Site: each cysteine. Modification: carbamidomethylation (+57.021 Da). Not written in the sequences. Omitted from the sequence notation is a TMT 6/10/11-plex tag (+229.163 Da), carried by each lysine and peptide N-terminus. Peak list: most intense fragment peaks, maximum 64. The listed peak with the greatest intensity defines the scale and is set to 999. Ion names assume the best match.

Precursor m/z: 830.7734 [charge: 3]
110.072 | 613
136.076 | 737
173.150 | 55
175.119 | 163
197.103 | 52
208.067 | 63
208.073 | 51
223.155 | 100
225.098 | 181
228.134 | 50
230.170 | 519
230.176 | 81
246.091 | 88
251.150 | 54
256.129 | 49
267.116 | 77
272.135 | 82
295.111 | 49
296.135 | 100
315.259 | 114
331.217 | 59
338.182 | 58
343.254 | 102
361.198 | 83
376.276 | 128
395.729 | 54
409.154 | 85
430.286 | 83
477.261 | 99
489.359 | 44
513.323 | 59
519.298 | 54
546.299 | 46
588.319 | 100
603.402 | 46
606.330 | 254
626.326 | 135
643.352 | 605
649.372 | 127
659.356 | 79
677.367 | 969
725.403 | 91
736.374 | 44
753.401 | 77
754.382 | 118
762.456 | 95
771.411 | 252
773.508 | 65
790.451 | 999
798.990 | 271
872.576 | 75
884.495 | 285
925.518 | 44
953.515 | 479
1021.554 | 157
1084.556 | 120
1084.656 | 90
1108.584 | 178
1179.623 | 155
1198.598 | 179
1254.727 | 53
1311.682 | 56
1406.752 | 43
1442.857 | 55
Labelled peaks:
mz,ion
175.119,y1 +R
546.299,y5
643.352,y6 +P
771.411,y7 +Q
884.495,y8 +I
1021.554,y9 +H
1108.584,y10 +S
1179.623,y11 +A
1406.752,y13 +NL
331.217,b1 +T
519.298,b3 +TS
606.330,b4 +S
677.367,b5 +A
790.451,b6 +I
953.515,b7 +Y
1084.556,b8 +M
1198.598,b9 +N
1311.682,b10 +L
272.135,y2-NH3
626.326,y6-NH3
753.401,y7-H2O
754.382,y7-NH3
588.319,b4-H2O
659.356,b5-H2O
649.372,a5
762.456,a6
925.518,a7
197.103,int(SH-CO)
223.155,int(HI-CO)
225.098,int(SH)
228.134,int(NL)
246.091,int(MN)
251.150,int(HI)
256.129,int(PGT)
267.116,int(YM-CO)
295.111,int(YM)
296.135,int(ASH)
338.182,int(SHI)
409.154,int(YMN)
110.072,Imm-H
136.076,Imm-Y
230.170,cleaved tag
Matches:
  TTSSAIYMNLASHIQPGTVNR (99%)
Mods: only the fixed ones
Monoisotopic mass: 2489.2899 Da
Matched intensity: 83%
Backbone bonds with an ion: 16 of 20
Source protein: Transcriptional repressor p66-beta (GATAD2B, Q8WXI9)
Residues: 311-331
Organism: Homo sapiens
Observed mass: 2489.298 Da
Order not fixed by the main ion series: T2-S3, G17-N20

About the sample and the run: The biological material was derived from Homo sapiens. Experimental condition: run type: fraction series; material: cells; fraction: 7. Digestion was done with trypsin. Instrument and fragmentation method: Q Exactive HF, HCD.